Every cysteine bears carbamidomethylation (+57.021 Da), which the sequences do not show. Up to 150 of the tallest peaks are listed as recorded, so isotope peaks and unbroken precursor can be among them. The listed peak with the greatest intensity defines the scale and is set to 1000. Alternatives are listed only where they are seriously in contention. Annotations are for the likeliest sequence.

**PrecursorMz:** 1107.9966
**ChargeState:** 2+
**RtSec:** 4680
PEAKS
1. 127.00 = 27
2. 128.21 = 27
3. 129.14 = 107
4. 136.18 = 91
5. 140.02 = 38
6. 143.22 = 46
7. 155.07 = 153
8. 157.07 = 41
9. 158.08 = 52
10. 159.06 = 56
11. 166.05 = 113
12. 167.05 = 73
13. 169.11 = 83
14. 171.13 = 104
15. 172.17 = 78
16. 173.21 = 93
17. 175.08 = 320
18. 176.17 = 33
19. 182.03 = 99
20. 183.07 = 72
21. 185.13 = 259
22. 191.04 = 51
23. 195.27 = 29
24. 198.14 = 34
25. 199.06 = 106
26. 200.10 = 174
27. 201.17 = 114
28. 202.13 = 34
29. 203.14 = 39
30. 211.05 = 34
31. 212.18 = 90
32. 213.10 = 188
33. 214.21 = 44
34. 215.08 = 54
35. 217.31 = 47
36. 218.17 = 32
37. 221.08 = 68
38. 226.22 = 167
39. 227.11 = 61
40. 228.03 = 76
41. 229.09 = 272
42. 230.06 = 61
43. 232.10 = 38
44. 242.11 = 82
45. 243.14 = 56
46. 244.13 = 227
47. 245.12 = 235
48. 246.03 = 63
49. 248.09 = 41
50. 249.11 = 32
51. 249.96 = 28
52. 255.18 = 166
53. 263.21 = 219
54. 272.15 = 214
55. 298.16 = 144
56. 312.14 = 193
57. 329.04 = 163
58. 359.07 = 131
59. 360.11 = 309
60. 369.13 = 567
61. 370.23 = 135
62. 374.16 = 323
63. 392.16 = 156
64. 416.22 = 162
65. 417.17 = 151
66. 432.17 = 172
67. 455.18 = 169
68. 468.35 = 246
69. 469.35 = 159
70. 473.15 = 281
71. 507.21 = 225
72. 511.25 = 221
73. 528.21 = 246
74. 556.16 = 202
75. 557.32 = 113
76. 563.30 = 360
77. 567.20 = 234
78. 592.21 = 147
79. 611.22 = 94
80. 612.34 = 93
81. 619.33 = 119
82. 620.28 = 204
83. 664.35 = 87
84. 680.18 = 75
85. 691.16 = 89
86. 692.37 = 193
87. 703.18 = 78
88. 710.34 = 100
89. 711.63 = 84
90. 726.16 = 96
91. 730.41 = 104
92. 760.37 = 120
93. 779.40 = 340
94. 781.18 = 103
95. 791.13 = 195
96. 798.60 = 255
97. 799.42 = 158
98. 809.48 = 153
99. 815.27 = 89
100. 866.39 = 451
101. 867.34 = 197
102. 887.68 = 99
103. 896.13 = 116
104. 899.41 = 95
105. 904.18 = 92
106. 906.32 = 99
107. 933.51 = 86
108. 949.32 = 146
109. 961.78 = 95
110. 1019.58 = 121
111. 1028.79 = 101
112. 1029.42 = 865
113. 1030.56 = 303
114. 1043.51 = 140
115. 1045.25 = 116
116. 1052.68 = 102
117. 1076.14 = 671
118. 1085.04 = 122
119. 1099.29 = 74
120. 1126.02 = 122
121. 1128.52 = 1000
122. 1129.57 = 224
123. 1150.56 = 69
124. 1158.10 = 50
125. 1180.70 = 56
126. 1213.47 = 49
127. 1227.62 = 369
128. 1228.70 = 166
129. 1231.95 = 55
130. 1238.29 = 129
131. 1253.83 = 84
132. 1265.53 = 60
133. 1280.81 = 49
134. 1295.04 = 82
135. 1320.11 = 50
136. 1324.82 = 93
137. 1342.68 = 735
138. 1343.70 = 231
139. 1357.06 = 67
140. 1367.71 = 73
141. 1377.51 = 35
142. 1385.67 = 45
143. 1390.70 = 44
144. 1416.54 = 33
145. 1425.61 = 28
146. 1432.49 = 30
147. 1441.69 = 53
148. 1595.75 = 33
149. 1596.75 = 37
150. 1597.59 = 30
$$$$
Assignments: 175.08 = y(1), 272.15 = y(2), 329.04 = y(3), 416.22 = y(4), 563.30 = y(5), 692.37 = y(6), 779.40 = y(7), 866.39 = y(8), 1029.42 = y(9), 1128.52 = y(10), 1227.62 = y(11), 1342.68 = y(12), 1441.69 = y(13), 1595.75 = y(15), 798.60 = y(15)²⁺, 229.09 = b(2), 473.15 = b(4), 620.28 = b(5), 157.07 = y(1)-H2O, 158.08 = y(1)-NH3, 255.18 = y(2)-NH3, 312.14 = y(3)-NH3, 211.05 = b(2)-H2O, 455.18 = b(4)-H2O, 592.21 = a(5), 136.18 = imm Y, 867.34 = y(8) iso1, 1030.56 = y(9) iso1, 1129.57 = y(10) iso1, 1228.70 = y(11) iso1, 1343.70 = y(12) iso1, 1596.75 = y(15) iso1
Interpretation: IDEDM(ox)PGVDVVYSSEFSGPR, 99%
Modifications: oxidation on M5
Molecular formula: C95H143N23O36S
Cleavages seen: 16 of 19
Taxon: Mycolicibacterium smegmatis

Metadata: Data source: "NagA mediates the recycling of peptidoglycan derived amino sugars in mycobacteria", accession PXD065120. Sampled organism(s): Mycolicibacterium smegmatis. The digestion used trypsin. These spectra were measured on Orbitrap Fusion. The fragment scans are low resolution (about ±0.5 m/z).